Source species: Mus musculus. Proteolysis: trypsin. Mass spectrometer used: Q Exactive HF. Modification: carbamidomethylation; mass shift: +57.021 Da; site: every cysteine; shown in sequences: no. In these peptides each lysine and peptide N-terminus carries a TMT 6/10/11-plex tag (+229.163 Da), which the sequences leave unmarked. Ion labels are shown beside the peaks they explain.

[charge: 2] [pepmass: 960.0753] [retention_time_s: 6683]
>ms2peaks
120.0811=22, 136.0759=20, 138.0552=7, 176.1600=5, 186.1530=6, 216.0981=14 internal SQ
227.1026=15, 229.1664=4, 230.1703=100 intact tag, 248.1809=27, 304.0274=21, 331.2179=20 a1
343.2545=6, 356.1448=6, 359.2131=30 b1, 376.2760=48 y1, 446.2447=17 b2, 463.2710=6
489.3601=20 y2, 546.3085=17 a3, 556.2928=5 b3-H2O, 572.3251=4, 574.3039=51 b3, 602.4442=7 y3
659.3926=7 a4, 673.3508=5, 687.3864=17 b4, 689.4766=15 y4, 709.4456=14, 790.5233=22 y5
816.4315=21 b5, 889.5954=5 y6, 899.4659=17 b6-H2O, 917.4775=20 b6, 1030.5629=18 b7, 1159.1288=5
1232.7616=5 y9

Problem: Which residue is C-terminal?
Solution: Lysine (K)

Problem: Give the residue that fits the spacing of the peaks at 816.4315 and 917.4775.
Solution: The gap is 101.0460, which matches threonine (T), residue mass 101.0477.

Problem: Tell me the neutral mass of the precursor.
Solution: The neutral mass is 1918.136 Da, from (m/z − 1.00728) × 2.

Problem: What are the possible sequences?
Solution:
1. ESQIETLVTSLLK - 0.99

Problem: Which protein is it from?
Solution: Melanoma inhibitory activity protein 2 (Mia2, Q91ZV0), residues 858 to 870.

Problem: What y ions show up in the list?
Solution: y1, y2, y3, y4, y5, y6 and y9.

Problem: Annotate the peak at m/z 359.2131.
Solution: m/z 359.2131 is b1: the first residue (E), charge 1+.